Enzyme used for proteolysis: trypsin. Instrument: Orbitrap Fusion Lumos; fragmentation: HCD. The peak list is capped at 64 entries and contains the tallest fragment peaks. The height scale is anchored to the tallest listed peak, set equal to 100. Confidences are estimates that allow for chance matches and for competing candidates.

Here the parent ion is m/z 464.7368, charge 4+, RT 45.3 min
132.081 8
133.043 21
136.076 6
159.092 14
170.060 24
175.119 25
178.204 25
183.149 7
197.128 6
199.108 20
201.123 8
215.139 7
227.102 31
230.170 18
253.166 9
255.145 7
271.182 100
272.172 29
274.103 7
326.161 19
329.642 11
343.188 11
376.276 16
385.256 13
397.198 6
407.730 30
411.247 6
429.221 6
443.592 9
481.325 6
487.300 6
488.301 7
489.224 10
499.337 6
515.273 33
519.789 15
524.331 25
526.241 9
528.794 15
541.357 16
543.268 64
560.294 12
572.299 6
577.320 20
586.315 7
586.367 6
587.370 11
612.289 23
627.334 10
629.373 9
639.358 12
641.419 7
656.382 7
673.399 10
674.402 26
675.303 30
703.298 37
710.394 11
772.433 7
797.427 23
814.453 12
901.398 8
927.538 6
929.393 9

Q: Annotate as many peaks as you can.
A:
ion	m/z
y4^2+	271.18
b4	543.27
b5	703.30
a4	515.27
internal PE	227.10
a5	675.30
y7^2+	407.73
y2	272.17
y1	175.12
y4-NH3	524.33
y7-NH3	797.43
immonium C(cam)	133.04
internal PE-CO	199.11
y10^2+	577.32
b2-NH3	326.16
y4	541.36
y9^2+	528.79
y9-H2O^2+	519.79
immonium W	159.09
y7	814.45
y5-NH3	639.36
b2	343.19
y6-NH3	710.39
b7	929.39
b4-NH3	526.24
internal LS	201.12
a7	901.40
y2-NH3	255.15
y5	656.38
internal SAD	274.10
y3-NH3	411.25
y8	927.54
b3-NH3	397.20

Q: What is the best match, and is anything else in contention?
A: WRAEC[+57.0215]PELSADLRPR (prob. 0.99)

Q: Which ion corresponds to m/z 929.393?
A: Assignment for m/z 929.393: b7, i.e. the first 7 residues (WRAECPE), charge 1+.